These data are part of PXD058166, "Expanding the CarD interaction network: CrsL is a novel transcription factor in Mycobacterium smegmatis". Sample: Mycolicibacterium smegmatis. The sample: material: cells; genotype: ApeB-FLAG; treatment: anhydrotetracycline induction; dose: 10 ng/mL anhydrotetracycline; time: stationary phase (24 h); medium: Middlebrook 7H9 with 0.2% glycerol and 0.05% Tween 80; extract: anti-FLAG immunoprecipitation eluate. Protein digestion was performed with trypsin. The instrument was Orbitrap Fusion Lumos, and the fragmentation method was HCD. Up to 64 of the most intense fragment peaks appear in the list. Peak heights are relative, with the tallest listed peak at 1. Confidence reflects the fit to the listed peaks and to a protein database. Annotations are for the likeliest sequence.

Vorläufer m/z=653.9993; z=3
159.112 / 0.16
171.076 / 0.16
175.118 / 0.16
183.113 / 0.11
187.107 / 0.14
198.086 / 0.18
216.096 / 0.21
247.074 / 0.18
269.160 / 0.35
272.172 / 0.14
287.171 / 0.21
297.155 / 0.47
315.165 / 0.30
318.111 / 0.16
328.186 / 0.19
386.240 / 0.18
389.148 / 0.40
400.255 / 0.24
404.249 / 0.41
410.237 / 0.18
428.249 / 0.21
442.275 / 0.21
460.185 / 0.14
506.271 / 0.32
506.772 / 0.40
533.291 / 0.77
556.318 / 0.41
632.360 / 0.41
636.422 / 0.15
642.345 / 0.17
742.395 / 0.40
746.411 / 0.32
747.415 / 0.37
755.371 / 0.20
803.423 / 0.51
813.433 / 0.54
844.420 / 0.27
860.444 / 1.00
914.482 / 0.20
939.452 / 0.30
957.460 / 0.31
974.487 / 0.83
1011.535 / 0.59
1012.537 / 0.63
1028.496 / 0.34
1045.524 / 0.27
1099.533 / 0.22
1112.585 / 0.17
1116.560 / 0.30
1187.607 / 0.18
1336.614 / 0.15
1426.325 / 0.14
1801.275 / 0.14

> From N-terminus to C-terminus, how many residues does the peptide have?
Its length is 21 residues.

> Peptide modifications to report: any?
No, there is none to report.

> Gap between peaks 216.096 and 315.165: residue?
The gap comes to 99.069. The residue that fits is valine (V), residue mass 99.068.

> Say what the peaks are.
404.25 (y4), 533.29 (y5), 632.36 (y6), 803.42 (y8), 860.44 (y9), 974.49 (y10), 1045.52 (y11), 1116.56 (y12), 1187.61 (y13), 216.10 (b3), 315.17 (b4), 428.25 (b5), 642.35 (b7), 844.42 (b9), 386.24 (y4-H2O), 957.46 (y10-NH3), 1028.50 (y11-NH3), 1099.53 (y12-NH3), 198.09 (b3-H2O), 297.16 (b4-H2O), 410.24 (b5-H2O), 755.37 (b8-H2O), 287.17 (a4), 400.26 (a5), 159.11 (internal-SV-CO), 187.11 (internal-SV), 247.07 (internal-DM), 318.11 (internal-DMA), 328.19 (internal-IVD), 389.15 (internal-DMAA)

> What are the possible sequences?
AGSVIVDMAAANGGNVEGTVK [confident]
Looks chimeric with: IKNYQVVTPTAWNIGPR (3+), giving 175.12 (y1), 272.17 (y2), 442.28 (y4), 556.32 (y5), 742.40 (y6), 746.41 (b6), 813.43 (y7), 914.48 (y8), 1011.54 (y9), 1112.59 (y10)